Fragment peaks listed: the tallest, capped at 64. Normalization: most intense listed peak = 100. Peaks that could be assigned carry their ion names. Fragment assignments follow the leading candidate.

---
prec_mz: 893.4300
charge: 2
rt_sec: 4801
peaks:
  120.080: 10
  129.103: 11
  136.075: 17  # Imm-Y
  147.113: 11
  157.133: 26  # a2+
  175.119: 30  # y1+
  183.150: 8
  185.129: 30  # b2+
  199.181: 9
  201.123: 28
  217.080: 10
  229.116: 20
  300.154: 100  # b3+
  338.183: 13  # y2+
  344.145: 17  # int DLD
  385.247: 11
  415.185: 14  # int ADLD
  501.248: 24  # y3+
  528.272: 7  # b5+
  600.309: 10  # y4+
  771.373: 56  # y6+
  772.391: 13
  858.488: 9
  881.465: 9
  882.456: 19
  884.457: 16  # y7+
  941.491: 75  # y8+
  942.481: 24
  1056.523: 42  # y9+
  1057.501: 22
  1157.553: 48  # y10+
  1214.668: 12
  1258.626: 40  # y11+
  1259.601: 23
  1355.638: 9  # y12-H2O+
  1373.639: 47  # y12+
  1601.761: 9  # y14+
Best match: LADLDTTDGLGNVYYR
Probability: 99%
Competing matches: nothing close
PTMs: none; Elemental formula: C78H120N20O28; Theoretical neutral mass: 1784.8581 Da; Share of listed intensity explained: 72%; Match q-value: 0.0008; From protein: Nidogen-1 (Nid1, P08460); Species: Rattus norvegicus; Measured neutral mass: 1784.845 Da; Cleavage: one end was not made by the enzyme; Order not fixed by the main ion series: L1-A2, G11-N12

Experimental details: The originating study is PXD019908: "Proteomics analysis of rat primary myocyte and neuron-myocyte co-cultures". The sample originates from Rattus norvegicus. Recorded for this sample: material: neonatal cardiomyocyte and sympathetic neuron co-culture cells; treatment: co-culture with sympathetic stellate neurons. Digestion enzyme: trypsin. Analysis was carried out on Q Exactive.